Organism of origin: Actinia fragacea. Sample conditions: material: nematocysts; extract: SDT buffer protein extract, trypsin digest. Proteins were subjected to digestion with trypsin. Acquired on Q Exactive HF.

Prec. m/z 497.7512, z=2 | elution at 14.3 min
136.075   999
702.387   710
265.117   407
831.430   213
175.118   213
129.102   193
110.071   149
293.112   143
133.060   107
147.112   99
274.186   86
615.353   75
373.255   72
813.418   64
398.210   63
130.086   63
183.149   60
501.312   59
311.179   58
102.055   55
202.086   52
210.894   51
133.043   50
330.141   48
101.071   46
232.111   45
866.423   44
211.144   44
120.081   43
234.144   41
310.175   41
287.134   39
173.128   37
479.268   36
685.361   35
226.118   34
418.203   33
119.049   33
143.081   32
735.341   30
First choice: YESNQVVR [very strong]
Mods: none
Calculated mass: 993.4880 Da
Share of listed intensity explained: 69%
Cleavages seen: 7 of 7
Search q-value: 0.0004
Measured neutral mass: 993.488 Da
Order taken from the database: none
Peak assignments:
| m/z | ion |
|---|---|
| 101.071 | Imm-Q |
| 102.055 | Imm-E |
| 136.075 | Imm-Y |
| 175.118 | y1+ |
| 265.117 | a2+ |
| 274.186 | y2+ |
| 293.112 | b2+ |
| 330.141 | int. SNQ |
| 373.255 | y3+ |
| 501.312 | y4+ |
| 615.353 | y5+ |
| 685.361 | y6-NH3+ |
| 702.387 | y6+ |
| 813.418 | y7-H2O+ |
| 831.430 | y7+ |